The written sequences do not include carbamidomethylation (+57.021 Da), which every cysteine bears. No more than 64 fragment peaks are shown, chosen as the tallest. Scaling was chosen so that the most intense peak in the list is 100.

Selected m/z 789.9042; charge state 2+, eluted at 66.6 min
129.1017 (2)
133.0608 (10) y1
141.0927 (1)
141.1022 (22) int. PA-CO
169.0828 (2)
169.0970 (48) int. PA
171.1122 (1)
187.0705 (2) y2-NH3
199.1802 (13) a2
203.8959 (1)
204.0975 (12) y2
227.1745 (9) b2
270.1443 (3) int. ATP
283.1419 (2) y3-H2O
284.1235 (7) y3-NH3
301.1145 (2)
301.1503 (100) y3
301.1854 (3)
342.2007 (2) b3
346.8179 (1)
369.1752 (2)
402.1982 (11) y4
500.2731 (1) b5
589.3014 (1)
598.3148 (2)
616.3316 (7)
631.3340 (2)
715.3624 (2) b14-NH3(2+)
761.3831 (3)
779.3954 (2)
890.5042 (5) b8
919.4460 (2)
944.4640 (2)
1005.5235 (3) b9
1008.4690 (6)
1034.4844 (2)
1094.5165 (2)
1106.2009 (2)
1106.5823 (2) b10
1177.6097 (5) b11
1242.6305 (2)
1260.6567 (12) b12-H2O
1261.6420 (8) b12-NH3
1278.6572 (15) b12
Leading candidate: LLDGTYKVDTATPAN, confident, 99%
Modified residues: none
Formula: C69H111N17O25
Calculated monoisotopic mass: 1577.7937 Da
Precursor mass error: +0.1 ppm
Bonds covered: 10 of 14
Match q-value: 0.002
From protein: Flagellin (hag, P02968)
Order not shown by the fragments: G4-T5, Y6-V8

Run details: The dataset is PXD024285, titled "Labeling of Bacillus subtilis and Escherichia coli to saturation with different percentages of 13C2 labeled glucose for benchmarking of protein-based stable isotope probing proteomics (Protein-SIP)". Species listed for the study: Escherichia coli and Bacillus subtilis subsp. subtilis 6051-HGW. Proteins were subjected to digestion with trypsin. Instrument: Q Exactive Plus; fragmentation: HCD.